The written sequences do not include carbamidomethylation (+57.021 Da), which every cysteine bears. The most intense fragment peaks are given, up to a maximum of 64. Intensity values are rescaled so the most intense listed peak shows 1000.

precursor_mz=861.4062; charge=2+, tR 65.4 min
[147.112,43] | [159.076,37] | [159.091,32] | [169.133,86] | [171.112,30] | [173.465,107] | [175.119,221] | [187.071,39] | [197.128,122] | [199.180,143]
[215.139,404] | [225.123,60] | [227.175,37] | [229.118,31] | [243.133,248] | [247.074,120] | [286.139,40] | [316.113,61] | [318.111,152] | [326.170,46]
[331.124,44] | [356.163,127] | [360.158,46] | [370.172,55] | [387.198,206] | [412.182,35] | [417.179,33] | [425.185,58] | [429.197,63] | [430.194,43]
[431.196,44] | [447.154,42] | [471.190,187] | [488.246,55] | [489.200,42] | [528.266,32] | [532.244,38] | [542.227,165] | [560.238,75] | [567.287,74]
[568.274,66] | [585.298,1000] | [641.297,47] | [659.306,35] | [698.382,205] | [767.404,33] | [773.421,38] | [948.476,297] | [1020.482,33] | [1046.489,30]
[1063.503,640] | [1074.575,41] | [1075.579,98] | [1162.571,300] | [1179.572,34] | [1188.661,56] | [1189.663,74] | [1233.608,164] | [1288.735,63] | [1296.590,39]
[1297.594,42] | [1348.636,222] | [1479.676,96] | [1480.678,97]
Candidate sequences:
1) ELMDAVDSYIPTPDR [almost certain]
Elemental formula: C74H116N18O27S; Calculated mass: 1720.7978 Da; Share of listed intensity explained: 78%; Bonds covered: 11 of 14; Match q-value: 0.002; Residues whose order the peaks leave open: E1-L2, S8-Y9, P13-D14
Fragment annotation:
[147.112,43] [?] | [159.076,37] [int(DA-CO)] | [159.091,32] [?] | [169.133,86] [?] | [171.112,30] [int(AV)] | [173.465,107] [?] | [175.119,221] [y1] | [187.071,39] [int(DA)] | [197.128,122] [?] | [199.180,143] [?]
[215.139,404] [a2] | [225.123,60] [b2-H2O] | [227.175,37] [?] | [229.118,31] [?] | [243.133,248] [b2] | [247.074,120] [int(MD)] | [286.139,40] [int(DAV)] | [316.113,61] [?] | [318.111,152] [int(MDA)] | [326.170,46] [?]
[331.124,44] [?] | [356.163,127] [b3-H2O] | [360.158,46] [int(LMD)] | [370.172,55] [y3-NH3] | [387.198,206] [y3] | [412.182,35] [?] | [417.179,33] [int(MDAV)] | [425.185,58] [?] | [429.197,63] [?] | [430.194,43] [?]
[431.196,44] [int(LMDA)] | [447.154,42] [?] | [471.190,187] [b4-H2O] | [488.246,55] [y4] | [489.200,42] [b4] | [528.266,32] [?] | [532.244,38] [a5] | [542.227,165] [b5-H2O] | [560.238,75] [b5] | [567.287,74] [y5-H2O]
[568.274,66] [y5-NH3] | [585.298,1000] [y5] | [641.297,47] [b6-H2O] | [659.306,35] [b6] | [698.382,205] [y6] | [767.404,33] [?] | [773.421,38] [?] | [948.476,297] [y8] | [1020.482,33] [?] | [1046.489,30] [?]
[1063.503,640] [y9] | [1074.575,41] [?] | [1075.579,98] [?] | [1162.571,300] [y10] | [1179.572,34] [?] | [1188.661,56] [?] | [1189.663,74] [?] | [1233.608,164] [y11] | [1288.735,63] [?] | [1296.590,39] [?]
[1297.594,42] [?] | [1348.636,222] [y12] | [1479.676,96] [y13] | [1480.678,97] [y13+i]

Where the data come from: The enzyme used for digestion was trypsin. MS2 spectra: HCD, acquired on Orbitrap Fusion.